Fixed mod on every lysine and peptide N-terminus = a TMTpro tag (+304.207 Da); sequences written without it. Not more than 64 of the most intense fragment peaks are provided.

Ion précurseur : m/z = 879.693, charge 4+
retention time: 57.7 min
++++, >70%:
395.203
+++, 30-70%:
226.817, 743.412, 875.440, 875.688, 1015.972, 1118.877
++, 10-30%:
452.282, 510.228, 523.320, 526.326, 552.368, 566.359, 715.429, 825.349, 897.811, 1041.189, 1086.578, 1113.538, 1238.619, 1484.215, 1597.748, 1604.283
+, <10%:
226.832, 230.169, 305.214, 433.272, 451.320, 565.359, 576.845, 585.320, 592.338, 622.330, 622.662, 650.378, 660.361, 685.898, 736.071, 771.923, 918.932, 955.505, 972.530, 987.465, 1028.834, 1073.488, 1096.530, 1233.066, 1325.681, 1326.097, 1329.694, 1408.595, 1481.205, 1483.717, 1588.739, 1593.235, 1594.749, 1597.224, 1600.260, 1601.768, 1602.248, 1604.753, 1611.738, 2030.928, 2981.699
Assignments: 395.203 y3; 510.228 y4; 825.349 y6; 918.932 y15(2+); 987.465 y16(2+); 2030.928 y17; 1015.972 y17(2+); 1073.488 y18(2+); 1233.066 y21(2+); 1326.097 y23(2+); 433.272 b1; 526.326 b4(2+); 576.845 b5(2+); 650.378 b6(2+); 685.898 b7(2+); 743.412 b8(2+); 771.923 b9(2+); 622.330 b12(3+); 897.811 b19(3+); 1041.189 b22(3+); 1408.595 y11-NH3; 875.440 parent-NH3(4+); 305.214 intact tag; 622.662 b12(3+) isotope; 875.688 parent-NH3(4+) isotope
First choice: QKGETFADGHGQLLNTNRDWEDGYR
Confidence: very high, 99%
Alternatives: none
Mods: only the fixed ones | Calculated mass: 3514.7475 Da | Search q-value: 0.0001 | Precursor neutral mass: 3514.743 Da | Residues whose order the peaks leave open: G3-E4, G11-Q12, L13-D19, W20-E21, G23-R25

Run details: Protease: trypsin. These spectra were measured on Orbitrap Fusion Lumos.